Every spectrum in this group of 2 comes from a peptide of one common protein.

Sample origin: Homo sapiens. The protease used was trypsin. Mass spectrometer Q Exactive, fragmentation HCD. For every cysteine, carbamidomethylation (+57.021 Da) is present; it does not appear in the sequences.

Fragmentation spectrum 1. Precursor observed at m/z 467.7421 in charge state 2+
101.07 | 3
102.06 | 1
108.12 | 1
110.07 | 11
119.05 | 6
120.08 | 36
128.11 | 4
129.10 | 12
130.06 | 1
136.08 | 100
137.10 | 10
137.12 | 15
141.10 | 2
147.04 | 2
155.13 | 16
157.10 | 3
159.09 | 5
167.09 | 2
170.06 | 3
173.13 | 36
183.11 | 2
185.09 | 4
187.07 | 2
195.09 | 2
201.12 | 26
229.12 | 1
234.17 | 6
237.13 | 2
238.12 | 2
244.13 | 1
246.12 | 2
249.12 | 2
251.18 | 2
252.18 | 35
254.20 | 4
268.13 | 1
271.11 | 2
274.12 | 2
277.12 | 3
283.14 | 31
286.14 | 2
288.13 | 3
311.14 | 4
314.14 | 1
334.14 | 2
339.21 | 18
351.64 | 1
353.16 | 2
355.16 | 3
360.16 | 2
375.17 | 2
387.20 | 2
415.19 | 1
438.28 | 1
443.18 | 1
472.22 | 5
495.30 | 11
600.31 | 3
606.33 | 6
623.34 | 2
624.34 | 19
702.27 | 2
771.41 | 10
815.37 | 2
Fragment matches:
* 136.08 = Imm-Y
* 120.08 = Imm-F
* 252.18 = y2
* 283.14 = a2
* 624.34 = y6
* 339.21 = y3
* 155.13 = y1
* 137.12 = y1-H2O
* 129.10 = int. GV-CO
* 495.30 = y5
* 771.41 = y7
* 234.17 = y2-H2O
* 606.33 = y6-H2O
* 185.09 = int. SP
* 311.14 = b2
* 277.12 = int. FE
* 157.10 = int. GV
* 249.12 = int. FE-CO
* 334.14 = int. FEG
* 286.14 = int. EGV
* 187.07 = int. EG
* 438.28 = y4
* 102.06 = Imm-E
* 244.13 = int. GVS
* 268.13 = int. EGV-H2O
Proposed sequence: YFEGVSPK[Label:13C(6)15N(2)] [confident, 99%]

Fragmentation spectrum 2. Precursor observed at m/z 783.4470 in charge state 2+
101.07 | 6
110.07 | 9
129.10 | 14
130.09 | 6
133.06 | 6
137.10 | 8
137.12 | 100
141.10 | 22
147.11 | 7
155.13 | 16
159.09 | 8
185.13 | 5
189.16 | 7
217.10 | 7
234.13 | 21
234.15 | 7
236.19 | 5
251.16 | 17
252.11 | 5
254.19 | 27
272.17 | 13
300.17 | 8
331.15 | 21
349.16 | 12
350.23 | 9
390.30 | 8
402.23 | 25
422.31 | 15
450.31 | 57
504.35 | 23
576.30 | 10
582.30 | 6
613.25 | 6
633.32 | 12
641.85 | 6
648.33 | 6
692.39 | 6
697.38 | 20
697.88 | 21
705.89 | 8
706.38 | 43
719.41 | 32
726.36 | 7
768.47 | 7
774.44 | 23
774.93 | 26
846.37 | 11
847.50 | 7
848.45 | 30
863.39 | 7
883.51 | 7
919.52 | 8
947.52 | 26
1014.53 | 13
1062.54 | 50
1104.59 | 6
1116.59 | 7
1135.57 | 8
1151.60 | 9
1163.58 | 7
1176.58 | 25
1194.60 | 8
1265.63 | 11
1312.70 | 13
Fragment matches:
* 137.12 = y1-H2O
* 450.31 = b4
* 1062.54 = b10
* 706.38 = b13^2
* 719.41 = b7
* 848.45 = b8
* 254.19 = y2
* 774.93 = parent-NH3^2
* 947.52 = b9
* 1176.58 = b11
* 504.35 = y4
* 774.44 = parent-H2O^2
* 697.88 = b13-NH3^2
* 697.38 = b13-H2O^2
* 251.16 = int. NK[Label:13C(6)15N(2)]
* 155.13 = y1
* 422.31 = a4
* 1312.70 = b12
* 350.23 = int. NK[Label:13C(6)15N(2)]V
* 390.30 = y3
* 919.52 = a9
* 1116.59 = y10
* 648.33 = b12-NH3^2
* 236.19 = y2-H2O
Proposed sequence: R[Label:13C(6)15N(4)]LGLPGDEVDNK[Label:13C(6)15N(2)]VK[Label:13C(6)15N(2)] [confident, 99%]

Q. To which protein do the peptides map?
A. DNA-dependent protein kinase catalytic subunit (PRKDC, P78527).